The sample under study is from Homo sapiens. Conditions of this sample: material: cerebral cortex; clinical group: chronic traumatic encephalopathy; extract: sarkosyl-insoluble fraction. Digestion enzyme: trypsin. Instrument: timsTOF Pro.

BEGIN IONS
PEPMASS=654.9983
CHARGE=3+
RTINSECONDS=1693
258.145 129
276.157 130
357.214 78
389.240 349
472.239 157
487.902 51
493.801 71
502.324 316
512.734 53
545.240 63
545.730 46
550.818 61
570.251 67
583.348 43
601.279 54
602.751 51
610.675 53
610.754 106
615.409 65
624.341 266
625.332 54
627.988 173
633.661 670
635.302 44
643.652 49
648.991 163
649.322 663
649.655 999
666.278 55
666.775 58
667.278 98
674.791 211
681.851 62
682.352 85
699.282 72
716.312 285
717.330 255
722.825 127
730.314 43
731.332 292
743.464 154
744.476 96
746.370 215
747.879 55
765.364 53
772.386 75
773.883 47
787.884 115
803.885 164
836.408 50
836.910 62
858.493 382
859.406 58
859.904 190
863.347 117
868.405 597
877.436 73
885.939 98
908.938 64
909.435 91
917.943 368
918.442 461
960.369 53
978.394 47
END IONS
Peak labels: 276.157 -> y2; 389.240 -> y3; 502.324 -> y4; 615.409 -> y5; 743.464 -> y6; 858.493 -> y7; 493.801 -> y8 2+; 550.818 -> y9 2+; 624.341 -> y10 2+; 681.851 -> y11 2+; 746.370 -> y12 2+; 803.885 -> y13 2+; 868.405 -> y14 2+; 917.943 -> y15 2+; 357.214 -> b3; 472.239 -> b4; 601.279 -> b5; 716.312 -> b6; 863.347 -> b7; 610.754 -> b10 2+; 674.791 -> b11 2+; 731.332 -> b12 2+; 787.884 -> b13 2+; 908.938 -> b15 2+; 258.145 -> y2-H2O; 836.408 -> y14-CH4SO 2+; 859.406 -> y14-H2O 2+; 859.904 -> y14-NH3 2+; 885.939 -> y15-CH4SO 2+; 909.435 -> y15-NH3 2+; 699.282 -> b6-NH3; 960.369 -> b8-NH3; 666.278 -> b11-NH3 2+; 722.825 -> b12-NH3 2+; 633.661 -> parent-CH4SO 3+; 648.991 -> parent-H2O 3+; 649.322 -> parent-NH3 3+; 649.655 -> parent-NH3 3+ isotope; 666.775 -> b11-NH3 2+ isotope; 682.352 -> y11 2+ isotope; 836.910 -> y14-CH4SO 2+ isotope; 918.442 -> y15 2+ isotope
First choice: KVEN[Deamidated]EDM[Oxidation]NKDQILLEK - 0.99
Formula: C82H139N21O32S
Theoretical neutral mass: 1961.9616 Da
Precursor error: +5.9 ppm
Explained intensity: 85%
Bond coverage: 15 of 15
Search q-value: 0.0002
Protein's organism: Homo sapiens
Order not shown by the fragments: none